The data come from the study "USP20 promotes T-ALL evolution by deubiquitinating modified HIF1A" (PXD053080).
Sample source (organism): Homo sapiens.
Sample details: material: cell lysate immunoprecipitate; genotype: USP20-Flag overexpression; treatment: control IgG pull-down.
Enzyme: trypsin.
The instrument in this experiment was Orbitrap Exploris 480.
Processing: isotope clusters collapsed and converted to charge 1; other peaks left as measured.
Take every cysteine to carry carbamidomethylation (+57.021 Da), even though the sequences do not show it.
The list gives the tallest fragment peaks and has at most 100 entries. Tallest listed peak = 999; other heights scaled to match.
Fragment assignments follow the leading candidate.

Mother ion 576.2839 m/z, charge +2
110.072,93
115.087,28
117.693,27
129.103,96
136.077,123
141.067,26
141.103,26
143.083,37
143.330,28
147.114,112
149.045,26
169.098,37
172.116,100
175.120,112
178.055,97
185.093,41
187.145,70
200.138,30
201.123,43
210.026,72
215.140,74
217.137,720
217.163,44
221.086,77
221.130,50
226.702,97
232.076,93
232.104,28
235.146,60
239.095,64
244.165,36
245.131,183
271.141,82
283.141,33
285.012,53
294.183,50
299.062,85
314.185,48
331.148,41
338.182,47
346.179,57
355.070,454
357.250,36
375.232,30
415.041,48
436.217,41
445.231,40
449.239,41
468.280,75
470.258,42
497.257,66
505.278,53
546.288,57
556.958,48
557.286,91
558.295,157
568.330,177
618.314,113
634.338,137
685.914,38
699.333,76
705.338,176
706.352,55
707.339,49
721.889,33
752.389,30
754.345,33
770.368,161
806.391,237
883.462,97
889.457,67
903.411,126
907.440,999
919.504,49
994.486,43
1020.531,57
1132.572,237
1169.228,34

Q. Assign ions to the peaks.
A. 147.114 y1, 618.314 y6, 705.338 y7, 806.391 y8, 907.440 y9, 1020.531 y10, 245.131 b2, 346.179 b3, 129.103 y1-H2O, 217.137 a2

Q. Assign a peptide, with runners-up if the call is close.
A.
#1 MITTSGPTSEK, secure

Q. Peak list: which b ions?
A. b2 and b3.

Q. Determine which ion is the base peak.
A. You are looking at y9 at m/z 907.440, which corresponds to the last 9 residues (TTSGPTSEK), charge 1+.

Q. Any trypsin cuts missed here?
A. No.